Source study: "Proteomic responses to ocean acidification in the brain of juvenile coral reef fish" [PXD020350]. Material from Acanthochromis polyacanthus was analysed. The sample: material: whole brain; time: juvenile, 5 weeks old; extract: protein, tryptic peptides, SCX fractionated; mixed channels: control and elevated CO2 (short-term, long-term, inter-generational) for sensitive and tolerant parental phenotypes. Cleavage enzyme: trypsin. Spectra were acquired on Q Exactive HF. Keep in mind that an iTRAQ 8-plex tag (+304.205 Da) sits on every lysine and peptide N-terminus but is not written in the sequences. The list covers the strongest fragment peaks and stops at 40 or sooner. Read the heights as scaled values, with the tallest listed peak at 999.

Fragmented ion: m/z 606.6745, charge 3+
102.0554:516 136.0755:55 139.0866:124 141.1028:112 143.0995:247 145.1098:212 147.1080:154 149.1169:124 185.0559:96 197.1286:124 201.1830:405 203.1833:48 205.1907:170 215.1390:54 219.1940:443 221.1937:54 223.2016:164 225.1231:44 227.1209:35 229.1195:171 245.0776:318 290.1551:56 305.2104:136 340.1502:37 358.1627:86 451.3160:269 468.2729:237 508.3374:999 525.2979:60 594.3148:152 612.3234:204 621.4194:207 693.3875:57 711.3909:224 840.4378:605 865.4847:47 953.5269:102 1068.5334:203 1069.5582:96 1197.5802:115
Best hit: YGSVEIDELGK (99%)
Modifications: only the fixed ones; Precursor error: -0.8 ppm; Matched intensity: 60%; Backbone bonds with an ion: 10 of 10; Residues whose order the peaks leave open: none
Annotated peaks: 102.0554 = Imm-E | 136.0755 = Imm-Y | 245.0776 = internal DE | 305.2104 = cleaved tag | 451.3160 = y(1) | 468.2729 = b(1) | 508.3374 = y(2) | 525.2979 = b(2) | 594.3148 = b(3)-H2O | 612.3234 = b(3) | 621.4194 = y(3) | 693.3875 = b(4)-H2O | 711.3909 = b(4) | 840.4378 = b(5) | 865.4847 = y(5) | 953.5269 = b(6) | 1068.5334 = b(7) | 1197.5802 = b(8)